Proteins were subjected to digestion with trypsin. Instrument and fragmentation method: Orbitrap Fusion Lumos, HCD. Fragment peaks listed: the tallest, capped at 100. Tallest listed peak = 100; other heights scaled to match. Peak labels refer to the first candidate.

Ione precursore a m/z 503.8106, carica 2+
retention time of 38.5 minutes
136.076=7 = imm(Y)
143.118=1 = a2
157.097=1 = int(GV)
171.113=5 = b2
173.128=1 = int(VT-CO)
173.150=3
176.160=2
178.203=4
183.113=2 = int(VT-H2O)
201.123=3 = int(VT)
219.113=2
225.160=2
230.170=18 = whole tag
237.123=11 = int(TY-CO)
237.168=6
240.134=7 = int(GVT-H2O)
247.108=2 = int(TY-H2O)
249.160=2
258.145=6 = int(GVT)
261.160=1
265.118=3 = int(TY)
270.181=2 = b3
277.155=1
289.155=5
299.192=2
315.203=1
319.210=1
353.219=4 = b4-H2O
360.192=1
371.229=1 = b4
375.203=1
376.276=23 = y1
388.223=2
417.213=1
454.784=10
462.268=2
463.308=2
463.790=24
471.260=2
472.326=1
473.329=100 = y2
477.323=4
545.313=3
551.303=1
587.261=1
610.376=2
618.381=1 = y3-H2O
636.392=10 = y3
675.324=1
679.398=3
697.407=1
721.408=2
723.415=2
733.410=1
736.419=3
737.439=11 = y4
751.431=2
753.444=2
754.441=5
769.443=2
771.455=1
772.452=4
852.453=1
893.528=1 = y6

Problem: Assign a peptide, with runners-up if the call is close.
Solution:
1) LGVTYPK[TMT6plex] [near certain, 99%]